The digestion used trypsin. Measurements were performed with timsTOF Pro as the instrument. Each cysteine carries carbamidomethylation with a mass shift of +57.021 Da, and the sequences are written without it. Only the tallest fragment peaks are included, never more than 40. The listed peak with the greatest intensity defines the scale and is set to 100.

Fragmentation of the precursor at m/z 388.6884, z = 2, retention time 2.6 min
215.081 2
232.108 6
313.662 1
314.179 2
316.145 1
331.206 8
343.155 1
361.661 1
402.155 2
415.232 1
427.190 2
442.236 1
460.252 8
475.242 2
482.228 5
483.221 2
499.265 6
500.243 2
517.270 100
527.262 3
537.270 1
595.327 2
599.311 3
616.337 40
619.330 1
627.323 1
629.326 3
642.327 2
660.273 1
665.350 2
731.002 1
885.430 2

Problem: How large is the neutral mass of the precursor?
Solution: 775.362 Da, which is the difference m/z − 1.00728 multiplied by 2.

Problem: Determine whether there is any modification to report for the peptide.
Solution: None.

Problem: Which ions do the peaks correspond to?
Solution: a2+ = 232.108; y3-NH3+ = 314.179; y3+ = 331.206; y4-H2O+ = 442.236; y4+ = 460.252; y5-H2O+ = 499.265; y5-NH3+ = 500.243; y5+ = 517.270; y6-NH3+ = 599.311; y6+ = 616.337

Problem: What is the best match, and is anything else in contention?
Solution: CVGEGVR
Confidence in the match: 99%
Runners-up: none found

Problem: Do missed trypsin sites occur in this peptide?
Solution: Zero.

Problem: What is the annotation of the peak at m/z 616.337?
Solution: m/z: 616.337 | Ion: y6+ | Description: the last 6 residues (VGEGVR), charge 1+

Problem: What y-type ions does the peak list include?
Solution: y3, y4, y5 and y6.

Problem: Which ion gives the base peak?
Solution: The signal at m/z 517.270 corresponds to y5+, namely the last 5 residues (GEGVR), charge 1+.